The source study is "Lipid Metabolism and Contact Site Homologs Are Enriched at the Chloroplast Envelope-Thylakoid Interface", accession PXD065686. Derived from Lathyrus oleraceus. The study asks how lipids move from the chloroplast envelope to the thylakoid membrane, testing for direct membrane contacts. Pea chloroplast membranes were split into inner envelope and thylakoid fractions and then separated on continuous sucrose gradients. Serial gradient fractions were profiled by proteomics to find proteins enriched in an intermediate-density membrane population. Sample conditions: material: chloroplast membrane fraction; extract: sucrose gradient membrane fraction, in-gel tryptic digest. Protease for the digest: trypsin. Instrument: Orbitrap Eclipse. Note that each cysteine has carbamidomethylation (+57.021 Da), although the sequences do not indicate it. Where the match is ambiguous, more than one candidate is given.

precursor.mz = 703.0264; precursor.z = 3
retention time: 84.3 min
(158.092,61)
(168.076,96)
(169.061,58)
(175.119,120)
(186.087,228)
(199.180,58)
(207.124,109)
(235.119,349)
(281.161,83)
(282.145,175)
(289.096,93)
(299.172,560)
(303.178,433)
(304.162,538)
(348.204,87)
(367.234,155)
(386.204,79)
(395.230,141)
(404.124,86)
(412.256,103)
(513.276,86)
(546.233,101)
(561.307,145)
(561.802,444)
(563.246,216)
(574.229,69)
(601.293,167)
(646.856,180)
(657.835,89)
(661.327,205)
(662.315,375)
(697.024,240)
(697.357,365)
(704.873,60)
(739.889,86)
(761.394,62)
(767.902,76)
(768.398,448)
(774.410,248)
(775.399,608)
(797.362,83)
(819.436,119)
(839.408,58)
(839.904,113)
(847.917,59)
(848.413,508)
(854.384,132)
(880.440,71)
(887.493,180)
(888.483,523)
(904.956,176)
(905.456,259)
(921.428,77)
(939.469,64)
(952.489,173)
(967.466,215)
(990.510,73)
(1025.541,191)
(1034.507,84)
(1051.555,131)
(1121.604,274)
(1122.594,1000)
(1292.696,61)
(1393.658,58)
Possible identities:
1. QGLLCGADGLPHLIVSGDQ[+0.9840]R | 0.95
Elemental formula: C89H147N27O30S
Monoisotopic mass: 2106.0528 Da
Precursor mass error: +2.2 ppm
Backbone bonds with an ion: 14 of 19
Order not fixed by the main ion series: Q1-G2, A7-D8, G9-L10, S16-D18
Peak assignments:
| m/z | ion |
|---|---|
| 158.092 | a2 |
| 168.076 | b2-H2O |
| 169.061 | b2-NH3 |
| 175.119 | y1 |
| 186.087 | b2 |
| 207.124 | internal-PH-CO |
| 235.119 | internal-PH |
| 281.161 | b3-H2O |
| 282.145 | b3-NH3 |
| 289.096 | internal-CGA |
| 299.172 | b3 |
| 304.162 | y2 |
| 348.204 | internal-LPH |
| 395.230 | b4-NH3 |
| 404.124 | internal-CGAD |
| 412.256 | b4 |
| 513.276 | y9^2 |
| 561.802 | y10^2 |
| 563.246 | y5 |
| 601.293 | b12-H2O^2 |
| 646.856 | y12^2 |
| 657.835 | b13-H2O^2 |
| 662.315 | y6 |
| 697.024 | p-H2O^3 |
| 697.357 | p-NH3^3 |
| 739.889 | y14^2 |
| 768.398 | y15^2 |
| 775.399 | y7 |
| 797.362 | b8-H2O |
| 839.408 | y16-H2O^2 |
| 839.904 | y16-NH3^2 |
| 848.413 | y16^2 |
| 854.384 | b9-H2O |
| 888.483 | y8 |
| 904.956 | y17^2 |
| 905.456 | y17^2 isotope |
| 952.489 | y18-H2O^2 |
| 967.466 | b10-H2O |
| 1025.541 | y9 |
| 1122.594 | y10 |
| 1292.696 | y12 |